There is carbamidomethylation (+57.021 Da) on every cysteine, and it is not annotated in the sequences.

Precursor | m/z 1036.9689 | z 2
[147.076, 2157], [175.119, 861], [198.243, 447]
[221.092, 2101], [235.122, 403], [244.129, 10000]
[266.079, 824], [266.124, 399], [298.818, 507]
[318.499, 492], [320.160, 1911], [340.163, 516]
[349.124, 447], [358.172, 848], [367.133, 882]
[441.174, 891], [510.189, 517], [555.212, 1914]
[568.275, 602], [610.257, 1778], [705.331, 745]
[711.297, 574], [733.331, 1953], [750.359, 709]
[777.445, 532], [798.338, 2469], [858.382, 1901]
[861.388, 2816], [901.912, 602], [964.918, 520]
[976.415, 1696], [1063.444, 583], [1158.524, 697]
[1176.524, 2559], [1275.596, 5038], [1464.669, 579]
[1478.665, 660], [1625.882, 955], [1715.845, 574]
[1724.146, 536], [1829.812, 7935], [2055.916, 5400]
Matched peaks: 147.076: y1; 244.129: y2; 358.172: y3; 610.257: y5; 798.338: y7; 221.092: b2; 320.160: b3; 733.331: b6; 861.388: b7; 976.415: b8; 1063.444: b9; 1176.524: b10; 1275.596: b11; 858.382: b15^2; 1829.812: b16; 340.163: y3-18; 1158.524: b10-18; 705.331: a6; 266.124: HQ internal; 367.133: HDN internal; 441.174: STHD internal
First choice: GYVFEHQDSIVSTHDNPQ (firm, 99%)
Mods: none
Elemental formula: C90H129N25O32
Calculated mass: 2071.9235 Da
Mass error: -0.1 ppm
Intensity explained: 73%
Cleavages seen: 12 of 17
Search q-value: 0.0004
Protein: Phytanoyl-CoA dioxygenase (NEMVEDRAFT_v1g238707, A7RJA0)
Protein positions: 330-347
Observed mass: 2071.923 Da

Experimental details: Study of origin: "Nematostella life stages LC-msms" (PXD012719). This sample is of Nematostella vectensis origin. Enzyme: trypsin. Spectra were acquired on Q Exactive. These are deconvoluted peaks, so an ion of higher charge, the precursor included, can appear at its 1+ m/z.